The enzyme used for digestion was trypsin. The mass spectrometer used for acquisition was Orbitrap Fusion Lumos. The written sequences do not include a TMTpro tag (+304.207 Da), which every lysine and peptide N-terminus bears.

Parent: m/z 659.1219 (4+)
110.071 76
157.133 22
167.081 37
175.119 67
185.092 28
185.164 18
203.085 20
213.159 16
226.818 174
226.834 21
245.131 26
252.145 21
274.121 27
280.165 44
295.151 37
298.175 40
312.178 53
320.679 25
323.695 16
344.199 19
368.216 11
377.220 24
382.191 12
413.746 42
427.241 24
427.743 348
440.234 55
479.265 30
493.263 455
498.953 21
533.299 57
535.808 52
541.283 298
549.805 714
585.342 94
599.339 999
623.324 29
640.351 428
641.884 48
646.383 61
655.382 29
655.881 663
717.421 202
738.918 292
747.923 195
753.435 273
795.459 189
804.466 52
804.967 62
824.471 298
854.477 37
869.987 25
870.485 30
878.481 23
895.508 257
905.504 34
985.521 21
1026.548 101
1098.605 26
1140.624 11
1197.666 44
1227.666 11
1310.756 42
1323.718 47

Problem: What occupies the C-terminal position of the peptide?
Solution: Arginine, R.

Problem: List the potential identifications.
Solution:
1. NNIAHMLVLPSLMAAIVTQHR, probability 99%

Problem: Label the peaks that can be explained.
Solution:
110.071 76 immonium H
157.133 22 none
167.081 37 internal PS-H2O
175.119 67 y1
185.092 28 internal PS
185.164 18 internal LV-CO
203.085 20 internal MA
213.159 16 internal LV
226.818 174 none
226.834 21 none
245.131 26 internal ML
252.145 21 none
274.121 27 internal MAA
280.165 44 internal LPS-H2O
295.151 37 y2-NH3
298.175 40 internal LPS
312.178 53 y2
320.679 25 y5²⁺
323.695 16 none
344.199 19 internal MLV
368.216 11 y6-H2O²⁺
377.220 24 y6²⁺
382.191 12 internal HML
413.746 42 none
427.241 24 none
427.743 348 b5²⁺
440.234 55 y3
479.265 30 none
493.263 455 b6²⁺
498.953 21 none
533.299 57 b2
535.808 52 none
541.283 298 y4
549.805 714 b7²⁺
585.342 94 none
599.339 999 b8²⁺
623.324 29 y5-NH3
640.351 428 y5
641.884 48 none
646.383 61 b3
655.382 29 none
655.881 663 b9²⁺
717.421 202 b4
738.918 292 b11-H2O²⁺
747.923 195 b11²⁺
753.435 273 y6
795.459 189 b12-H2O²⁺
804.466 52 b12²⁺
804.967 62 b12²⁺+i
824.471 298 y7
854.477 37 b5
869.987 25 b13²⁺
870.485 30 b13²⁺+i
878.481 23 y8-NH3
895.508 257 y8
905.504 34 b14²⁺
985.521 21 b6
1026.548 101 y9
1098.605 26 b7
1140.624 11 none
1197.666 44 b8
1227.666 11 none
1310.756 42 b9
1323.718 47 y12

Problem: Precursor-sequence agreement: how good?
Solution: The mass error is -1.7 ppm, as the calculated m/z is 659.1230.

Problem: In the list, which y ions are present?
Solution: y1, y2, y3, y4, y5, y6, y7, y8, y9 and y12.